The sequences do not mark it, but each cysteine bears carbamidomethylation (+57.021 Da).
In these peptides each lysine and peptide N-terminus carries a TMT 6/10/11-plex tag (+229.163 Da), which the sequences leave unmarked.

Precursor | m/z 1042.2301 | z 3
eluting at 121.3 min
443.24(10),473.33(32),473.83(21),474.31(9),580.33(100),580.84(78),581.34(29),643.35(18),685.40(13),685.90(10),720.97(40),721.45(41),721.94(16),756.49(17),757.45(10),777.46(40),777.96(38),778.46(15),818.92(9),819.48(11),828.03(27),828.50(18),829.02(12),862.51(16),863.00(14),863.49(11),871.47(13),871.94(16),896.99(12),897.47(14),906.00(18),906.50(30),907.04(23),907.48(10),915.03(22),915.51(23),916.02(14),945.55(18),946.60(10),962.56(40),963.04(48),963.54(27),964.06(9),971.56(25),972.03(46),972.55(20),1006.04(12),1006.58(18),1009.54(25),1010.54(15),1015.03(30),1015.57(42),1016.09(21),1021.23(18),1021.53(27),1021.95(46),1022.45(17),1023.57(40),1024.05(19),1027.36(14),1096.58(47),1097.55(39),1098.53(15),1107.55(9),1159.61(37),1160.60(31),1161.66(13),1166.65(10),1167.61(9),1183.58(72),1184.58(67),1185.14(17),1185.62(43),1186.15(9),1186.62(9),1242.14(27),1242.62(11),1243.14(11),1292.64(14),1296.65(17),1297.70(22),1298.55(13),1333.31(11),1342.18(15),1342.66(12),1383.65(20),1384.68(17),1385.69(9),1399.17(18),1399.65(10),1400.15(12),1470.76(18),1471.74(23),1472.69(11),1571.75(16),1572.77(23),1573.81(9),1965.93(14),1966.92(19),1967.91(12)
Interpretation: YRIPADVDPLAITSSLSS[Dehydrated]DGVLTVNGPR (toss-up); YRIPADVDPLAITSSLSSD[Dehydrated]GVLTVNGPR (long shot); YRIPADVDPLAITSSLS[Dehydrated]SDGVLTVNGPR (long shot)
Protein match: Alpha-crystallin B chain (CRYAB, P02510)
Annotated peaks (best match): 443.24 -> y_4 | 473.33 -> b_6(2+) | 580.33 -> b_8(2+) | 643.35 -> y_6 | 685.40 -> b_10(2+) | 720.97 -> b_11(2+) | 756.49 -> y_7 | 757.45 -> y_7+i | 777.46 -> b_12(2+) | 828.03 -> b_13(2+) | 862.51 -> b_14-H2O(2+) | 871.94 -> b_14(2+) | 915.03 -> b_15(2+) | 945.55 -> b_6 | 946.60 -> b_6+i | 962.56 -> b_16-H2O(2+) | 972.03 -> b_16(2+) | 1009.54 -> y_10-H2O | 1010.54 -> y_10-H2O+i | 1015.03 -> b_17(2+) | 1096.58 -> y_11 | 1097.55 -> y_11+i | 1107.55 -> b_19(2+) | 1159.61 -> b_8 | 1160.60 -> b_8+i | 1166.65 -> y_12-NH3 | 1183.58 -> y_12 | 1184.58 -> y_12+i | 1185.14 -> b_21(2+) | 1242.14 -> b_22(2+) | 1292.64 -> b_23(2+) | 1296.65 -> y_13 | 1342.18 -> b_24(2+) | 1383.65 -> y_14 | 1384.68 -> y_14+i | 1399.17 -> b_25(2+) | 1470.76 -> y_15 | 1571.75 -> y_16 | 1965.93 -> y_20 | 1966.92 -> y_20+i

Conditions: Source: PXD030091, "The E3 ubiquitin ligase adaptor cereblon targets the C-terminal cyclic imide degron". The study's record names Homo sapiens and Bos taurus. The study maps C-terminal cyclic imide post-translational modifications in proteins and tests whether the E3 ligase adaptor cereblon recognises them as degrons. Proteomes of tissues (red blood cells, bovine lens) and human cell lines were profiled by TMT-labelled quantitative proteomics to see how cereblon regulates these modifications globally. Experimental condition: material: eye lens; extract: tryptic peptides, high-pH reversed-phase fraction; fraction: 4. Proteolysis was carried out with trypsin. Instrument: Orbitrap Fusion Lumos (fragmentation by CID). Expect fragment mass errors of up to 0.5 m/z.